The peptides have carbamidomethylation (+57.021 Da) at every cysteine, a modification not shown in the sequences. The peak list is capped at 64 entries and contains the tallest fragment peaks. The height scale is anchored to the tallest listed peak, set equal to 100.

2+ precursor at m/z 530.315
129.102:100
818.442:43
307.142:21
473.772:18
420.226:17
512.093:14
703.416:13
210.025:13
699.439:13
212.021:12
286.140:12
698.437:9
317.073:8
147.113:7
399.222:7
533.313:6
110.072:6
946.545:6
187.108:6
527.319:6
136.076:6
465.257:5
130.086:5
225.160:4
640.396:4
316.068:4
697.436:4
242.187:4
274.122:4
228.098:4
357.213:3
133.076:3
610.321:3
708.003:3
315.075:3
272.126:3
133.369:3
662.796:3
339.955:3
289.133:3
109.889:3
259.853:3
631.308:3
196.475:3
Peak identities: y1 147.11, y2 307.14, y3 420.23, y4 533.31, y6 703.42, y7 818.44, y8 946.55, y8(2+) 473.77, b2 242.19, b3 357.21, b5 527.32, b6 640.40, y1-H2O 129.10, y1-NH3 130.09, y2-H2O 289.13, y8-NH3(2+) 465.26, b2-NH3 225.16, int DGL 286.14, int DGLI 399.22
Potential peptides:
#1 LKDGLILCK - 99%
Chemical formula: C47H86N12O13S; Calculated monoisotopic mass: 1058.6158 Da; Share of listed intensity explained: 67%; Cleavages seen: 7 of 8; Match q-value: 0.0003; Precursor neutral mass: 1058.615 Da; Order not fixed by the main ion series: G4-L5

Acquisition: Digestion enzyme: trypsin. Spectra from Q Exactive, fragmentation method HCD.